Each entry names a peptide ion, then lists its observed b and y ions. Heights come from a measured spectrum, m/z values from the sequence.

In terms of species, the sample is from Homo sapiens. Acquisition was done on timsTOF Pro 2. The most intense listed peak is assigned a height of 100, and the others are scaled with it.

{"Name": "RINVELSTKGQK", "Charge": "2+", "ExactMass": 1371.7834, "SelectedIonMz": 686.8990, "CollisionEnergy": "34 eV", "peaks": [[332.193,100,"y3"],[460.288,88,"y4"],[725.430,41,"b6"],[761.452,39,"y7"],[913.510,56,"b8"],[1041.605,74,"b9"],[1098.627,56,"b10"]]}

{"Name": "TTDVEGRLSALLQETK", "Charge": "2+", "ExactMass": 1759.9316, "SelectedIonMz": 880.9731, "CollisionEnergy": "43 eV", "peaks": [[417.198,82,"b4"],[505.262,81,"y4"],[546.241,53,"b5"],[759.363,53,"b7"],[872.447,92,"b8"],[959.479,41,"b9"],[1030.516,9,"b10"],[1143.600,49,"b11"],[1256.684,69,"b12"],[1344.748,100,"y12"],[1384.743,67,"b13"]]}

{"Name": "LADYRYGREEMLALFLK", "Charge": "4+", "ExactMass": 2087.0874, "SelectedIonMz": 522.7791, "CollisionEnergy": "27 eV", "peaks": [[260.197,100,"y2"],[300.155,44,"b3"],[407.265,74,"y3"],[520.349,17,"y4"],[591.386,29,"y5"],[627.299,49,"b10^2"],[692.819,53,"b11^2"],[704.471,16,"y6"],[735.395,23,"y12^2"],[749.361,60,"b12^2"],[782.383,32,"b6"],[784.880,70,"b13^2"],[841.422,59,"b14^2"],[914.956,47,"b15^2"],[1253.591,31,"b10"]]}

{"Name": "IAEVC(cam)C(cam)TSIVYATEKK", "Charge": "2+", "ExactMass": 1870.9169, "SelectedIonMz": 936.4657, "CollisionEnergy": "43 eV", "peaks": [[275.208,87,"y2"],[413.239,40,"b4"],[505.298,100,"y4"],[573.270,50,"b5"],[739.398,38,"y6"],[838.467,36,"y7"],[951.551,37,"y8"],[1038.583,20,"y9"],[1299.661,33,"y11"],[1367.633,62,"b12"]]}

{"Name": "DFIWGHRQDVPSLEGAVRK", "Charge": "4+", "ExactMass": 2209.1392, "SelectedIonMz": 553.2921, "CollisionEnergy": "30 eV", "peaks": [[263.103,26,"b2"],[402.282,30,"y3"],[473.319,22,"y4"],[478.780,37,"y9^2"],[530.341,50,"y5"],[578.270,33,"b9^2"],[627.804,100,"b10^2"],[659.383,25,"y6"],[676.331,26,"b11^2"],[719.847,31,"b12^2"],[727.907,21,"y13^2"],[756.346,17,"b6"],[772.468,25,"y7"],[776.389,20,"b13^2"],[824.948,19,"y15^2"],[859.500,33,"y8"],[912.448,18,"b7"],[956.552,24,"y9"]]}

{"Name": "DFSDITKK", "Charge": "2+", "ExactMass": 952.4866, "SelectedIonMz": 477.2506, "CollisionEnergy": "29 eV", "peaks": [[263.103,13,"b2"],[275.208,16,"y2"],[376.255,17,"y3"],[465.162,17,"b4"],[489.340,18,"y4"],[604.366,15,"y5"],[679.293,12,"b6"],[691.398,100,"y6"],[838.467,14,"y7"]]}

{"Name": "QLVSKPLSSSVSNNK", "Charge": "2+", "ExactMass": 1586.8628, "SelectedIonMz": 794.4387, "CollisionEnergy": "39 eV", "peaks": [[261.156,84,"y2"],[341.218,96,"b3"],[428.250,96,"b4"],[462.231,59,"y4"],[556.345,100,"b5"],[648.331,59,"y6"],[735.363,27,"y7"],[822.395,41,"y8"],[935.479,32,"y9"],[1032.532,69,"y10"],[1126.647,21,"b11"],[1160.627,64,"y11"],[1213.679,44,"b12"],[1247.659,44,"y12"],[1346.727,90,"y13"]]}

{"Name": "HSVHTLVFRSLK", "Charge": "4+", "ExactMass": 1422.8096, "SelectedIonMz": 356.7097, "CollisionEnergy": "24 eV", "peaks": [[324.167,73,"b3"],[375.237,81,"y6^2"],[431.779,77,"y7^2"],[461.226,53,"b4"],[503.330,47,"y4"],[562.273,47,"b5"],[600.367,100,"y10^2"],[650.398,44,"y5"],[749.467,72,"y6"]]}